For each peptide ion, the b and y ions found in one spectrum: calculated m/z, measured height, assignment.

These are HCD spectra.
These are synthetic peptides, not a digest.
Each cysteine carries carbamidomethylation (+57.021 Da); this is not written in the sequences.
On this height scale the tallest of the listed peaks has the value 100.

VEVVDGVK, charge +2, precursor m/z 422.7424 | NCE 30
Mz 147.113 Int 14 = y1+
Mz 229.118 Int 59 = b2+
Mz 246.181 Int 5 = y2+
Mz 303.203 Int 38 = y3+
Mz 328.187 Int 5 = b3+
Mz 418.230 Int 29 = y4+
Mz 517.298 Int 33 = y5+
Mz 599.304 Int 2 = b6+
Mz 616.366 Int 100 = y6+
Mz 745.409 Int 56 = y7+

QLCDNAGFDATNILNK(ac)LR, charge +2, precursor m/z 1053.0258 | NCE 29
Mz 175.119 Int 33 = y1+
Mz 242.150 Int 21 = b2+
Mz 288.203 Int 27 = y2+
Mz 402.181 Int 19 = b3+
Mz 458.309 Int 28 = y3+
Mz 517.208 Int 4 = b4+
Mz 572.352 Int 63 = y4+
Mz 631.250 Int 4 = b5+
Mz 685.436 Int 65 = y5+
Mz 798.520 Int 24 = y6+
Mz 912.562 Int 36 = y7+
Mz 932.455 Int 3 = y16++
Mz 1013.610 Int 48 = y8+
Mz 1084.647 Int 64 = y9+
Mz 1199.674 Int 85 = y10+
Mz 1346.743 Int 29 = y11+
Mz 1403.764 Int 100 = y12+
Mz 1474.801 Int 30 = y13+
Mz 1588.844 Int 18 = y14+
Mz 1703.871 Int 16 = y15+
Mz 1863.902 Int 5 = y16+

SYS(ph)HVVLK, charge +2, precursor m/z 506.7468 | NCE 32
Mz 147.113 Int 100 = y1+
Mz 251.103 Int 14 = b2+
Mz 260.197 Int 53 = y2+
Mz 298.200 Int 7 = y5++
Mz 359.265 Int 28 = y3+
Mz 381.699 Int 6 = y6++
Mz 418.101 Int 2 = b3+
Mz 458.334 Int 17 = y4+
Mz 463.231 Int 2 = y7++
Mz 555.160 Int 9 = b4+
Mz 595.393 Int 19 = y5+
Mz 654.228 Int 23 = b5+
Mz 753.297 Int 17 = b6+
Mz 762.391 Int 15 = y6+
Mz 866.381 Int 3 = b7+

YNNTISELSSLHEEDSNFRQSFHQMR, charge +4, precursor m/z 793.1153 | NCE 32
Mz 175.119 Int 28 = y1+
Mz 278.114 Int 81 = b2+
Mz 392.156 Int 12 = b3+
Mz 493.204 Int 12 = b4+
Mz 561.255 Int 3 = y13+++
Mz 571.277 Int 6 = y4+
Mz 649.955 Int 25 = y15+++
Mz 675.828 Int 3 = y10++
Mz 687.650 Int 6 = y16+++
Mz 716.661 Int 9 = y17+++
Mz 719.344 Int 66 = y11++
Mz 745.671 Int 28 = y18+++
Mz 746.342 Int 25 = b19+++
Mz 776.857 Int 16 = y12++
Mz 783.366 Int 34 = y19+++
Mz 805.377 Int 6 = y6+
Mz 826.380 Int 12 = y20+++
Mz 841.379 Int 38 = y13++
Mz 855.391 Int 88 = y21+++
Mz 893.086 Int 34 = y22+++
Mz 905.900 Int 69 = y14++
Mz 926.768 Int 9 = y23+++
Mz 933.436 Int 9 = y7+
Mz 935.447 Int 3 = b8+
Mz 964.782 Int 6 = y24+++
Mz 974.429 Int 100 = y15++
Mz 1022.479 Int 3 = b9+
Mz 1030.971 Int 25 = y16++
Mz 1074.487 Int 44 = y17++
Mz 1109.511 Int 16 = b10+
Mz 1118.003 Int 78 = y18++
Mz 1119.009 Int 50 = b19++
Mz 1174.545 Int 34 = y19++
Mz 1239.067 Int 12 = y20++
Mz 1282.583 Int 56 = y21++
Mz 1339.125 Int 9 = y22++
Mz 1437.680 Int 6 = y11+

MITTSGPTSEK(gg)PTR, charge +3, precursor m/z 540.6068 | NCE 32
Mz 175.119 Int 4 = y1+
Mz 187.113 Int 2 = y3++
Mz 245.132 Int 48 = b2+
Mz 276.167 Int 4 = y2+
Mz 308.182 Int 4 = y4++
Mz 346.180 Int 10 = b3+
Mz 373.219 Int 100 = y3+
Mz 416.220 Int 8 = y6++
Mz 447.227 Int 3 = b4+
Mz 466.743 Int 2 = y7++
Mz 515.270 Int 83 = y8++
Mz 543.781 Int 53 = y9++
Mz 587.297 Int 65 = y10++
Mz 615.357 Int 55 = y4+
Mz 637.820 Int 24 = y11++
Mz 688.333 Int 42 = b7+
Mz 744.400 Int 44 = y5+
Mz 744.886 Int 5 = y13++
Mz 831.432 Int 84 = y6+
Mz 932.480 Int 41 = y7+
Mz 1029.532 Int 62 = y8+
Mz 1086.554 Int 48 = y9+
Mz 1173.586 Int 61 = y10+
Mz 1274.634 Int 7 = y11+

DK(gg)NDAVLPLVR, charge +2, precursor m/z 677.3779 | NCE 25
Mz 175.119 Int 12 = y1+
Mz 274.187 Int 4 = y2+
Mz 358.172 Int 25 = b2+
Mz 387.271 Int 2 = y3+
Mz 472.215 Int 16 = b3+
Mz 484.324 Int 100 = y4+
Mz 587.242 Int 14 = b4+
Mz 597.408 Int 60 = y5+
Mz 619.864 Int 15 = y10++
Mz 658.279 Int 14 = b5+
Mz 696.477 Int 37 = y6+
Mz 757.348 Int 25 = b6+
Mz 767.514 Int 31 = y7+
Mz 870.432 Int 48 = b7+
Mz 882.541 Int 28 = y8+
Mz 967.484 Int 2 = b8+
Mz 996.584 Int 68 = y9+
Mz 1179.637 Int 7 = b10+

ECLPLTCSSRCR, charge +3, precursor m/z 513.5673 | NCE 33
Mz 175.119 Int 2 = y1+
Mz 246.129 Int 1 = y3++
Mz 290.081 Int 8 = b2+
Mz 413.176 Int 1 = y6++
Mz 463.700 Int 10 = y7++
Mz 520.242 Int 10 = y8++
Mz 568.769 Int 100 = y9++
Mz 625.311 Int 20 = y10++
Mz 705.326 Int 3 = y11++

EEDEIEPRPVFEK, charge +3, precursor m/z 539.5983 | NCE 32
Mz 147.113 Int 18 = y1+
Mz 259.092 Int 4 = b2+
Mz 276.155 Int 7 = y2+
Mz 374.119 Int 2 = b3+
Mz 388.227 Int 2 = y6++
Mz 423.224 Int 6 = y3+
Mz 436.753 Int 100 = y7++
Mz 501.274 Int 44 = y8++
Mz 557.816 Int 50 = y9++
Mz 619.345 Int 6 = y5+
Mz 622.338 Int 21 = y10++
Mz 679.851 Int 43 = y11++
Mz 744.372 Int 6 = y12++
Mz 872.499 Int 22 = y7+
Mz 1001.541 Int 5 = y8+
Mz 1114.625 Int 2 = y9+

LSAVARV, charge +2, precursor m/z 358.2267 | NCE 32
Mz 118.086 Int 1 = y1+
Mz 201.123 Int 10 = b2+
Mz 274.187 Int 2 = y2+
Mz 345.224 Int 26 = y3+
Mz 444.293 Int 26 = y4+
Mz 515.330 Int 64 = y5+
Mz 602.362 Int 100 = y6+

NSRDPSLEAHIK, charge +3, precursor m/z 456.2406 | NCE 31
Mz 147.113 Int 20 = y1+
Mz 199.132 Int 2 = y3++
Mz 202.082 Int 3 = b2+
Mz 234.650 Int 5 = y4++
Mz 237.109 Int 10 = b4++
Mz 260.197 Int 20 = y2+
Mz 285.635 Int 7 = b5++
Mz 299.171 Int 3 = y5++
Mz 329.151 Int 8 = b6++
Mz 355.713 Int 12 = y6++
Mz 358.183 Int 4 = b3+
Mz 385.693 Int 2 = b7++
Mz 397.256 Int 22 = y3+
Mz 447.756 Int 18 = y8++
Mz 468.293 Int 55 = y4+
Mz 473.210 Int 60 = b4+
Mz 554.263 Int 6 = b10++
Mz 570.263 Int 10 = b5+
Mz 583.320 Int 7 = y10++
Mz 597.336 Int 100 = y5+
Mz 626.836 Int 27 = y11++
Mz 657.295 Int 72 = b6+
Mz 710.420 Int 43 = y6+
Mz 770.379 Int 13 = b7+
Mz 797.452 Int 13 = y7+
Mz 894.504 Int 4 = y8+
Mz 899.422 Int 3 = b8+
Mz 970.459 Int 6 = b9+

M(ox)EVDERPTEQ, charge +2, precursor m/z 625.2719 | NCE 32
Mz 147.076 Int 21 = y1+
Mz 277.085 Int 35 = b2+
Mz 376.154 Int 21 = b3+
Mz 630.321 Int 9 = y5+
Mz 759.363 Int 39 = y6+
Mz 874.390 Int 100 = y7+
Mz 973.458 Int 75 = y8+
Mz 1102.501 Int 16 = y9+
Mz 1103.467 Int 11 = b9+

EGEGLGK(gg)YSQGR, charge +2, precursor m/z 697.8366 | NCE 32
Mz 175.119 Int 4 = y1+
Mz 187.071 Int 18 = b2+
Mz 232.140 Int 14 = y2+
Mz 316.114 Int 3 = b3+
Mz 360.199 Int 9 = y3+
Mz 373.135 Int 4 = b4+
Mz 426.720 Int 5 = y6++
Mz 447.231 Int 37 = y4+
Mz 455.230 Int 9 = y7++
Mz 486.219 Int 3 = b5+
Mz 511.773 Int 6 = y8++
Mz 540.283 Int 9 = y9++
Mz 604.805 Int 3 = y10++
Mz 610.294 Int 65 = y5+
Mz 633.315 Int 5 = y11++
Mz 785.379 Int 3 = b7+
Mz 852.432 Int 24 = y6+
Mz 909.454 Int 100 = y7+
Mz 948.442 Int 1 = b8+
Mz 1022.538 Int 12 = y8+
Mz 1079.559 Int 21 = y9+
Mz 1208.602 Int 2 = y10+

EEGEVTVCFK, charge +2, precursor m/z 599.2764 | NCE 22
Mz 147.113 Int 8 = y1+
Mz 259.092 Int 20 = b2+
Mz 294.181 Int 7 = y2+
Mz 316.114 Int 3 = b3+
Mz 377.202 Int 3 = y6++
Mz 445.157 Int 6 = b4+
Mz 454.212 Int 28 = y3+
Mz 470.234 Int 6 = y8++
Mz 534.755 Int 2 = y9++
Mz 544.225 Int 6 = b5+
Mz 553.280 Int 28 = y4+
Mz 654.328 Int 100 = y5+
Mz 753.396 Int 62 = y6+
Mz 882.439 Int 6 = y7+
Mz 939.460 Int 43 = y8+

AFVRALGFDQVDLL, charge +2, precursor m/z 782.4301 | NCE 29
Mz 132.102 Int 7 = y1+
Mz 219.113 Int 24 = b2+
Mz 245.186 Int 44 = y2+
Mz 318.181 Int 4 = b3+
Mz 360.213 Int 6 = y3+
Mz 431.750 Int 2 = b8++
Mz 459.281 Int 4 = y4+
Mz 474.282 Int 19 = b4+
Mz 489.264 Int 23 = b9++
Mz 545.319 Int 18 = b5+
Mz 553.293 Int 50 = b10++
Mz 602.827 Int 17 = b11++
Mz 658.404 Int 100 = b6+
Mz 660.341 Int 34 = b12++
Mz 702.367 Int 2 = y6+
Mz 715.425 Int 30 = b7+
Mz 716.883 Int 3 = b13++
Mz 862.493 Int 67 = b8+
Mz 906.457 Int 3 = y8+
Mz 977.520 Int 52 = b9+
Mz 1105.579 Int 64 = b10+
Mz 1204.647 Int 37 = b11+
Mz 1246.679 Int 2 = y11+
Mz 1319.674 Int 99 = b12+
Mz 1345.747 Int 3 = y12+
Mz 1432.758 Int 6 = b13+